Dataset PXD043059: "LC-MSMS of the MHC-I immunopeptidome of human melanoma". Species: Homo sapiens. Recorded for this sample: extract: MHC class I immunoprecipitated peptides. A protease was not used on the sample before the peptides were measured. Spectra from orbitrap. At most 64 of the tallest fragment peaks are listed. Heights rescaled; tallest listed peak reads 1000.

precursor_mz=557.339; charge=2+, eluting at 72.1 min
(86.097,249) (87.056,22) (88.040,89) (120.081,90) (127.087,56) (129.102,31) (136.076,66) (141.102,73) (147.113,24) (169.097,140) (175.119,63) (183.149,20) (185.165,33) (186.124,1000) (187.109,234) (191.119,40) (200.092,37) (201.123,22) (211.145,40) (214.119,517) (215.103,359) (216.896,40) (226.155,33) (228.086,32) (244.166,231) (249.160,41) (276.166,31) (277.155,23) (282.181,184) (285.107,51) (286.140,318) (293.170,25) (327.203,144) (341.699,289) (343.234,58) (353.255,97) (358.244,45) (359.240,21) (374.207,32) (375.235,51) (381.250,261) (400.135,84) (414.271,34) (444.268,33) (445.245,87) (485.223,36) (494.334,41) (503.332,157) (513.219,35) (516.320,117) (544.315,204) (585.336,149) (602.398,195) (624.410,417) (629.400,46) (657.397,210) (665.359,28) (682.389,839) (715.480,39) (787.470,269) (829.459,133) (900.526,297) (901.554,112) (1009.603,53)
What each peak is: 147.113 y1 | 244.166 y2 | 343.234 y3 | 414.271 y4 | 624.410 y6 | 787.470 y7 | 214.119 b2 | 327.203 b3 | 129.102 y1-H2O | 226.155 y2-H2O | 682.389 b6-H2O | 87.056 a1 | 186.124 a2 | 183.149 PL-CO internal | 211.145 PL internal | 249.160 IY-CO internal | 277.155 IY internal | 282.181 PLA internal | 374.207 IYP internal | 381.250 PLAV internal | 445.245 YPLA internal | 86.097 imm L/I | 136.076 imm Y
Putative IDs: {"NVIYPLAVPK": "99%"}
Backbone bonds with an ion: 7 of 9